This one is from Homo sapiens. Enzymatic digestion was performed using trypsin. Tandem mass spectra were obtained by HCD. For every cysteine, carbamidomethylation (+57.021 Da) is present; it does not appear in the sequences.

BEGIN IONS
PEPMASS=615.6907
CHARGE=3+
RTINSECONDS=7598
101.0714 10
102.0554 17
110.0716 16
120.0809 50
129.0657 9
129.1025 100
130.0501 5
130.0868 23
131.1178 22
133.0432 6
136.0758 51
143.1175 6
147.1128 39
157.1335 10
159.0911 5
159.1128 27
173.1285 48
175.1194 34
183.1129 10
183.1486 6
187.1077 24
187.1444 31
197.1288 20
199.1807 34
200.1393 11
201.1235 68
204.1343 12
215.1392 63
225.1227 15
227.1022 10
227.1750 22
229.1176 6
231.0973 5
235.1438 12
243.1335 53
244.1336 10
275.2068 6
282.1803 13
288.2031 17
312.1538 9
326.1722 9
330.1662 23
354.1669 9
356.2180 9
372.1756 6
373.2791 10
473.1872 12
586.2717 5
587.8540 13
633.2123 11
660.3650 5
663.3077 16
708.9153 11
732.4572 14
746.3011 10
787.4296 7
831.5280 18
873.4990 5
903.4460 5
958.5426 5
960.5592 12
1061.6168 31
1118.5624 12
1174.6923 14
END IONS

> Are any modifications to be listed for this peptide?
No, none.

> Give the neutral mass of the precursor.
The expression (m/z − 1.00728) × 3 evaluates to 1844.050 Da.

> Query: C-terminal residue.
Lysine, symbol K.

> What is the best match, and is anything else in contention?
VSLELELTEVKESLKK, 99%

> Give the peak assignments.
102.06 imm. E, 129.10 y(1)-18, 130.09 y(1)-17, 147.11 y(1), 159.11 a(2), 187.11 b(2), 275.21 y(2), 282.18 b(3)-18, 312.15 internal-SLE-18, 330.17 internal-SLE, 354.17 internal-ELE-18, 356.22 internal-LEL, 372.18 internal-ELE, 587.85 y(10)(2+), 708.92 y(12)(2+), 732.46 y(6), 831.53 y(7), 873.50 y(15)(2+), 960.56 y(8), 1061.62 y(9), 1174.69 y(10)

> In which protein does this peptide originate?
Actin filament-associated protein 1 (AFAP1, Q8N556), residues 630 to 645.